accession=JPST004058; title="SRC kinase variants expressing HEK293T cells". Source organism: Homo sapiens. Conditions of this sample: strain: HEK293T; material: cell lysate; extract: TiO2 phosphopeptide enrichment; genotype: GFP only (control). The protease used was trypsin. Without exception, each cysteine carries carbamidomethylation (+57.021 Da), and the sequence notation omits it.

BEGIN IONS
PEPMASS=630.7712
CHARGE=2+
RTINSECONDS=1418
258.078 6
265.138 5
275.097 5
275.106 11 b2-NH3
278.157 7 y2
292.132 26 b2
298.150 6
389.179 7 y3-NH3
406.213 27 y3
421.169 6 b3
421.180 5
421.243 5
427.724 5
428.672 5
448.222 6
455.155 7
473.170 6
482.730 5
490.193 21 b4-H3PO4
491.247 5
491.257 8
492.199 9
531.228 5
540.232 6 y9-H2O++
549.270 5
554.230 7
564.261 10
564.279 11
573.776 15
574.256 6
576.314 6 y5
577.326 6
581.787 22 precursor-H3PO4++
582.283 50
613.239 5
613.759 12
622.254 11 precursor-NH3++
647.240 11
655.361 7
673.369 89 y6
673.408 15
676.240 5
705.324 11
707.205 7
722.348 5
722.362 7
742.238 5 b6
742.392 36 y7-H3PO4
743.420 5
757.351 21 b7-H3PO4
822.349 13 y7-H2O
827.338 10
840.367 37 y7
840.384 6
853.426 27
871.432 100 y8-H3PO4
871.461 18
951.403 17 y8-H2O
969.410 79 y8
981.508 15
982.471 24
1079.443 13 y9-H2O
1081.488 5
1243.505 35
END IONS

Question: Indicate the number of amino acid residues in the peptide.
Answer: The peptide has 10 residues.

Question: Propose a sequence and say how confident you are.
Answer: YQES(+79.97)PGIQMK [near certain, 99%]